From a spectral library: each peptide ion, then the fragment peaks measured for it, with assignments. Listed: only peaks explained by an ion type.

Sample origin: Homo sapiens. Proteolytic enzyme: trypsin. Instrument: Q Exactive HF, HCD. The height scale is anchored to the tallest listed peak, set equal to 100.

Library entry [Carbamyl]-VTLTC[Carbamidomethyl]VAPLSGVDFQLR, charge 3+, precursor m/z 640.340
[120.08:33] <F immonium>
[133.04:6] <C(cam) immonium>
[141.10:6] <AP-CO internal>
[143.08:40] <b1>
[169.10:7] <AP internal>
[173.13:7] <LS-CO internal>
[175.12:18] <y1>
[183.11:9] <LS-H2O internal>
[183.15:25] <PL-CO internal>
[187.14:9] <TL-CO internal>
[201.12:10] <LS internal>
[211.14:14] <PL internal>
[215.14:12] <TL internal>
[226.12:32] <b2-H2O>
[232.11:13] <C[Carbamidomethyl]V-CO internal>
[244.13:33] <b2>
[260.11:14] <C[Carbamidomethyl]V internal>
[262.09:22] <TC[Carbamidomethyl] internal>
[280.17:5] <PLS-H2O internal>
[288.20:7] <y2>
[298.18:15] <PLS internal>
[316.19:7] <TLT internal>
[331.14:12] <C[Carbamidomethyl]VA internal>
[339.20:23] <b3-H2O>
[357.21:15] <b3>
[361.15:21] <TC[Carbamidomethyl]V internal>
[416.26:7] <y3>
[432.19:8] <TC[Carbamidomethyl]VA internal>
[440.25:9] <b4-H2O>
[458.26:12] <b4>
[509.27:12] <y9-NH3++>
[563.33:57] <y4>
[566.31:8] <y10++>
[600.28:8] <b5-H2O>
[678.36:59] <y5>
[770.38:7] <b7-H2O>
[777.42:14] <y6>
[834.45:43] <y7>
[921.48:86] <y8>
[1034.56:23] <y9>
[1113.60:5] <y10-H2O>
[1114.59:7] <y10-NH3>
[1131.61:100] <y10>
[1202.65:28] <y11>
[1301.72:8] <y12>
How sure: strong